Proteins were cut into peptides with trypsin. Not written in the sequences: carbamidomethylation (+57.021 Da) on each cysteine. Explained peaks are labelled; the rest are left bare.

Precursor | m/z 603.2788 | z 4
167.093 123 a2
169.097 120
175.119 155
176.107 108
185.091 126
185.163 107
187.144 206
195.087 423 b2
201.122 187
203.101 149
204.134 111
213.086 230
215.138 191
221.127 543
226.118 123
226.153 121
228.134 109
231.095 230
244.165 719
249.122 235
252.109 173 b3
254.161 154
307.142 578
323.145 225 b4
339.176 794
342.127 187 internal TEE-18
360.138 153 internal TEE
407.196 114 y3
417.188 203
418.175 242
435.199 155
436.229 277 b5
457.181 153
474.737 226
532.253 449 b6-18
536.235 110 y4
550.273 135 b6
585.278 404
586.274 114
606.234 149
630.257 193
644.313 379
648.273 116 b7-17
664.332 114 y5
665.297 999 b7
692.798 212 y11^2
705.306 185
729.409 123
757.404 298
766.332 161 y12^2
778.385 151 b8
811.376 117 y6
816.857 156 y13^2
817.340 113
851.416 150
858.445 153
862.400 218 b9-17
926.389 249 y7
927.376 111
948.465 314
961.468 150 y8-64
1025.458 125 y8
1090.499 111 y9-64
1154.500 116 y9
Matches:
#1 GHGAINDLTFTEEVDM[Oxidation]KEMEK 99%
Modifications: oxidation on M16 | Chemical formula: C101H160N26O38S2 | Error: +1.4 ppm | Intensity explained: 37% | Order taken from the database: G1-H2, T11-E12, M19-K21